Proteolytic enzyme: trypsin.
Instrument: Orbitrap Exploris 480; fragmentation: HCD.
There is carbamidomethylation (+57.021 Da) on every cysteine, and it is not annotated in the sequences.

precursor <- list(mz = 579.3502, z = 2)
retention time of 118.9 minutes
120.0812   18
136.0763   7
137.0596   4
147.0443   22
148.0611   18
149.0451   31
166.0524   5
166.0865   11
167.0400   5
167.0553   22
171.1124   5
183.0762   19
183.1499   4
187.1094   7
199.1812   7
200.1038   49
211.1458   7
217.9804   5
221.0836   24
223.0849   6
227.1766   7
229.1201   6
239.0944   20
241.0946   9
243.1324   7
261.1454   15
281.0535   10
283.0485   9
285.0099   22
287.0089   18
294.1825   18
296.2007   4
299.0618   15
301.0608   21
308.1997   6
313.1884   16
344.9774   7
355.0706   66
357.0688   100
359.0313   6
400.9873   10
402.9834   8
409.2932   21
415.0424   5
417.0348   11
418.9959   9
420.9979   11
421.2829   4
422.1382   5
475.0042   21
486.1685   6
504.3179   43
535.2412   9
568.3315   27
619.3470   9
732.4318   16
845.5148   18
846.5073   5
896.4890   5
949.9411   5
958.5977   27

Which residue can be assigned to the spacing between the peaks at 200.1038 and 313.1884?
A difference of 113.0846 is observed; it matches leucine or isoleucine (L/I), residue mass 113.0841.

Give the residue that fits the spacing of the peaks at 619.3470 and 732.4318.
Subtraction gives 113.0848, which matches the residue mass of leucine or isoleucine (L/I) (113.0841).

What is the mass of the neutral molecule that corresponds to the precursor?
From (m/z − 1.00728) × 2 we get 1156.686 Da.

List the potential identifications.
- AQLILDPIFK - 99%

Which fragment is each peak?
| m/z | ion |
|---|---|
| 200.10 | b2 |
| 504.32 | y4 |
| 958.60 | y8 |
| 183.08 | b2-17 |
| 120.08 | F immonium |
| 845.51 | y7 |
| 294.18 | y2 |
| 732.43 | y6 |
| 313.19 | b3 |
| 619.35 | y5 |
| 846.51 | b8-18 |

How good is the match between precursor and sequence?
Theoretical m/z = 579.3501, thus error = +0.2 ppm.

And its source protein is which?
Elongation factor 2b (eef2b, Q6P3J5), residues 290 to 299.